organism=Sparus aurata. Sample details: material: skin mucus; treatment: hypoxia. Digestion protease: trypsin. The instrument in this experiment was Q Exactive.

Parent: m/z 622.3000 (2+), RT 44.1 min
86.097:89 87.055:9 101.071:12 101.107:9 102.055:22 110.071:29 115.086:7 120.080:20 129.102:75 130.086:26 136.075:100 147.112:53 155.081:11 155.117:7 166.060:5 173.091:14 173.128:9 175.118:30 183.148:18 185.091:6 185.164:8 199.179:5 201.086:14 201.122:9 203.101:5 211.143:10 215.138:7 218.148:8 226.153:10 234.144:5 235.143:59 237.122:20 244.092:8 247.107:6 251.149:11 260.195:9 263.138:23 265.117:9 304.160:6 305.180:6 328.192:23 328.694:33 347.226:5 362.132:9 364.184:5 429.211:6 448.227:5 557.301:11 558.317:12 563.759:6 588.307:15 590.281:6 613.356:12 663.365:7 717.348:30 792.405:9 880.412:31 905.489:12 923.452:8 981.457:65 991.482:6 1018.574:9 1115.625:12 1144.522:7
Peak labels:
Imm-N	87.055
Imm-E	102.055
Imm-Y	136.075
y1	175.118
a2	235.143
b2	263.138
y2	304.160
b3	364.184
y9-H2O 2+	563.759
y5	588.307
y6	717.348
y7	880.412
y8	981.457
y9	1144.522
Assignment: VYTYENAVER
Confidence in the match: 99%
Calculated monoisotopic mass: 1242.5881 Da
Precursor error: -2.1 ppm
Precursor neutral mass: 1242.585 Da
Order not fixed by the main ion series: N6-V8